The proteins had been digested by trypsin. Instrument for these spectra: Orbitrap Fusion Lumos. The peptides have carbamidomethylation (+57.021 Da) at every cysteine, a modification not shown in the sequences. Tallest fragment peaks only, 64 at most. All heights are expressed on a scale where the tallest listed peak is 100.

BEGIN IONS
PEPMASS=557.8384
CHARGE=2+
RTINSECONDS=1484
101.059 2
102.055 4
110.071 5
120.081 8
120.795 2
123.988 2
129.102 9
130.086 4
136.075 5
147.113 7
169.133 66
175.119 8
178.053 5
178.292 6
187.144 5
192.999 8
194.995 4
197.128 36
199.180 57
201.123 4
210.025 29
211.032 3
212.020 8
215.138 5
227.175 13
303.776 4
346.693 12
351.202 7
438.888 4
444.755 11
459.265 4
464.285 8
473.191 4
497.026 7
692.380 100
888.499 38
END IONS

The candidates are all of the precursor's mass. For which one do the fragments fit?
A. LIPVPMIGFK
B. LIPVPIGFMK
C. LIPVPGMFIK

Choice A (LIPVPMIGFK). Looking at matched b and y ions, we get 8 for A, 6 for B and 6 for C.

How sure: very strong
Fragment matches: 120.081 [immonium F], 129.102 [y1-H2O], 130.086 [y1-NH3], 147.113 [y1], 169.133 [int(PV-CO)], 197.128 [int(PV)], 199.180 [a2], 227.175 [b2], 346.693 [y6^2], 351.202 [y3], 444.755 [y8^2], 464.285 [y4], 692.380 [y6], 888.499 [y8]